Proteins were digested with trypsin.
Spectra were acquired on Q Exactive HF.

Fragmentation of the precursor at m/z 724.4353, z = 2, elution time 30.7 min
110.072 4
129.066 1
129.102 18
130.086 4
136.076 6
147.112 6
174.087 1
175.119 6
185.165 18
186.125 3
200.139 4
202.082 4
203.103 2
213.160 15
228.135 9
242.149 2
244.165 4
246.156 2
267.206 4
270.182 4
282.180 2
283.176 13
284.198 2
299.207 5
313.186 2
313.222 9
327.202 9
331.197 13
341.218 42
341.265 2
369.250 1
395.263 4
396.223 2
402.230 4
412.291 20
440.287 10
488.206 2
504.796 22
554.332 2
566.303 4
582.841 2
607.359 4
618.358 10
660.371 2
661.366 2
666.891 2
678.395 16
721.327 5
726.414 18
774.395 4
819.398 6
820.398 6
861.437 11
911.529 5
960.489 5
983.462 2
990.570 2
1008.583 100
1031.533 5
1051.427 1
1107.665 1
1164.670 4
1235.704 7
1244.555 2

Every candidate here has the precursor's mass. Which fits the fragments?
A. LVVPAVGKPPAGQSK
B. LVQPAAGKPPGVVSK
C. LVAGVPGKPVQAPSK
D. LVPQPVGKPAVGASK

LVAGVPGKPVQAPSK, option C.

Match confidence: 0.99
Fragment matches: {"129.066": "int AG", "129.102": "y1-H2O", "130.086": "y1-NH3", "147.112": "y1", "185.165": "a2", "186.125": "int GK", "200.139": "int VQ-CO", "213.160": "b2", "228.135": "int VQ", "283.176": "int PGK", "284.198": "b3", "313.186": "y3-H2O", "313.222": "a4", "327.202": "int VAGV", "331.197": "y3", "341.218": "b4", "396.223": "int PVQA", "402.230": "y4", "412.291": "a5", "440.287": "b5", "504.796": "y10^2+", "554.332": "y11^2+", "582.841": "y12^2+", "607.359": "int PGKPVQ", "618.358": "y13^2+", "726.414": "y7", "911.529": "y9", "990.570": "y10-H2O", "1008.583": "y10", "1107.665": "y11", "1164.670": "y12", "1235.704": "y13"}